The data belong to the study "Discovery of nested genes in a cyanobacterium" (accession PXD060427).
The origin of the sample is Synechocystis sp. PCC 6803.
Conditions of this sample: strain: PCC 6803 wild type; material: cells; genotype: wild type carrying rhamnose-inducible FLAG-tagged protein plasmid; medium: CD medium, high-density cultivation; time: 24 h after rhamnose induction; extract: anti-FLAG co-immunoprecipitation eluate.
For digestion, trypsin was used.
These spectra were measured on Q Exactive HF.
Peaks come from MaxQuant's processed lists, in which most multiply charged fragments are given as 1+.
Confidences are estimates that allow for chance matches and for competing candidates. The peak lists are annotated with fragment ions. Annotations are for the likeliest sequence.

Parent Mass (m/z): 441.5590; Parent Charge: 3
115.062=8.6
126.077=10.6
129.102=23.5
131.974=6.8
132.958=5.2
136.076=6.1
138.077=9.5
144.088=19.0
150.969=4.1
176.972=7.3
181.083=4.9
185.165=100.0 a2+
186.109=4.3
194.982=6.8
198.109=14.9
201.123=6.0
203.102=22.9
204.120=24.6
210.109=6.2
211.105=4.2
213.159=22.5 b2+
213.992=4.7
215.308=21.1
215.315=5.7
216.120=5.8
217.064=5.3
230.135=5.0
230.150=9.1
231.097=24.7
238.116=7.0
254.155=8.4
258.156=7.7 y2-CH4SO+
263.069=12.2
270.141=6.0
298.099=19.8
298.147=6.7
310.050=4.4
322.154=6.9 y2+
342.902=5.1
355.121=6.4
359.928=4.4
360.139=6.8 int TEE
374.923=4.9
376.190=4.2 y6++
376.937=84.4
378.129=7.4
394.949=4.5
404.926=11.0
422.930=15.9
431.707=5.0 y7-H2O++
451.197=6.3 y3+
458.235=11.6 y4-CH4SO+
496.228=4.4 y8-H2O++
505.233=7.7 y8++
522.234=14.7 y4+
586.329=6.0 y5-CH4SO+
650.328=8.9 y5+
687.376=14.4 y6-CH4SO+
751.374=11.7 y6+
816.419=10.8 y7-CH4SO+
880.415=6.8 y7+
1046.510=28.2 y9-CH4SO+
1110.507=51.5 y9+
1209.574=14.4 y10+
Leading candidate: IVTEETKAEM(ox)R
Reliability: firm, 99%
Molecular formula: C54H95N15O21S
Calculated monoisotopic mass: 1321.6548 Da
Error: +0.3 ppm
Matched intensity: 42%
Source protein: Ketol-acid reductoisomerase (NADP(+)) (ilvC, P29107)
Residues: 266-276